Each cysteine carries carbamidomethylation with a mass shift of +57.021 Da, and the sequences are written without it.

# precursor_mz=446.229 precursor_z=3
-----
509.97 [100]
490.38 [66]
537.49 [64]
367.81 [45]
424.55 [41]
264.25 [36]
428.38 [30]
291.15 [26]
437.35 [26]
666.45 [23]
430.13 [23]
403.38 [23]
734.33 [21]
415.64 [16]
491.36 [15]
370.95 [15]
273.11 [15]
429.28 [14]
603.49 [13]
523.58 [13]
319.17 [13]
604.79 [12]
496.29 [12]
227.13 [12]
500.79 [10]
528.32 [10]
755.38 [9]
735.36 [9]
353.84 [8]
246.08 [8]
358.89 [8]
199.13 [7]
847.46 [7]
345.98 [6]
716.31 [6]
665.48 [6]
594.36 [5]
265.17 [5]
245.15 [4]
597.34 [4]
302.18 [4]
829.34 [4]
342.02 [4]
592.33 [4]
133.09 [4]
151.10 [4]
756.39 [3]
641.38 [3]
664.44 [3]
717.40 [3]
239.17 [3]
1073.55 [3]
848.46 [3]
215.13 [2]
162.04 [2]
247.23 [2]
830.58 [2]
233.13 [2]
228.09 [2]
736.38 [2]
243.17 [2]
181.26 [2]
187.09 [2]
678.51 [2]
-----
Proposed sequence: DLK[+4.0251]EM[+15.9949]CEFLK[+4.0251]
Confidence in the match: low
Runners-up: none close
Neutral mass: 1335.665 Da
Fragment matches: 151.10 (y1); 264.25 (y2); 319.17 (b5(2+)); 415.64 (y6-NH3(2+) or y6-H2O(2+)); 424.55 (y6(2+)); 490.38 (b4); 491.36 (b4+i); 528.32 (b8-H2O(2+)); 537.49 (b8(2+)); 829.34 (y6-H2O); 847.46 (y6); 848.46 (y6+i); 1073.55 (b8)

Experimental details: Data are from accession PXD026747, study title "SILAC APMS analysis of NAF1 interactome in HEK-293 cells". This sample is of Homo sapiens origin. Sample details: strain: Flp-In T-REx 293; material: cells; time: 3 h induction. The digesting enzyme was trypsin. Instrument for these spectra: LTQ Orbitrap Elite. The fragment scans are low resolution (about ±0.5 m/z).